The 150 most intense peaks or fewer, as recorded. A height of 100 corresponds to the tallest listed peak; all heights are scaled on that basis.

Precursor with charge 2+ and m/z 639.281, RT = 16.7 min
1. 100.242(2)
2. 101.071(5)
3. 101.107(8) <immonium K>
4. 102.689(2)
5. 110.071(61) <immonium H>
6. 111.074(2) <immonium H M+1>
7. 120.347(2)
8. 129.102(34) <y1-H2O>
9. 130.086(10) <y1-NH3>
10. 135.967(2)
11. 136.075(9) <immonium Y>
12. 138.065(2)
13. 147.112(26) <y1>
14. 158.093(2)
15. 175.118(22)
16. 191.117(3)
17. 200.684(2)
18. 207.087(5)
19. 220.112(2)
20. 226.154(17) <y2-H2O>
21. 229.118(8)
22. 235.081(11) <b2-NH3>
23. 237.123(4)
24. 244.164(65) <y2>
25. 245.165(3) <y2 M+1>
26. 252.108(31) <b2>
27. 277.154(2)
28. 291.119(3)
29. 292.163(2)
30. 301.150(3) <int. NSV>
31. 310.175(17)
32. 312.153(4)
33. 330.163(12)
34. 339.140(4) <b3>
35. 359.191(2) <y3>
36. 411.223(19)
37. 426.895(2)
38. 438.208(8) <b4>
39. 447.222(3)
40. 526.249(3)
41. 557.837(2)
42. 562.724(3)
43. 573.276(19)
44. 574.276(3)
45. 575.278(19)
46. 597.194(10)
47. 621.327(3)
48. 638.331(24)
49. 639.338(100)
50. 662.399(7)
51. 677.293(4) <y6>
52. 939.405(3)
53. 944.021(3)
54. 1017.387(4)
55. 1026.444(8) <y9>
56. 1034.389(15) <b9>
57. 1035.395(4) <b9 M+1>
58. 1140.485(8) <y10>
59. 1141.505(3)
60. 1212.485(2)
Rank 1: HNSVYGC[Carbamidomethyl]TDPK - secure, 99%
Share of listed intensity explained: 50%; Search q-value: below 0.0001; From protein: MACPF domain-containing protein (MEDL_29514, A0A8S3SBE6); Location: 355-365; Taxon: Mytilus edulis; Residues whose order the peaks leave open: G6-T8

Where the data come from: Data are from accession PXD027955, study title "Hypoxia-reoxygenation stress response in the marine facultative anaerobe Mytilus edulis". Taxonomy: Mytilus edulis. The sample: material: digestive gland mitochondria; extract: phosphoprotein enrichment; treatment: hypoxia-reoxygenation (10 min anoxia, 15 min reoxygenation). Protease for the digest: trypsin. The mass spectrometer used for acquisition was Q Exactive.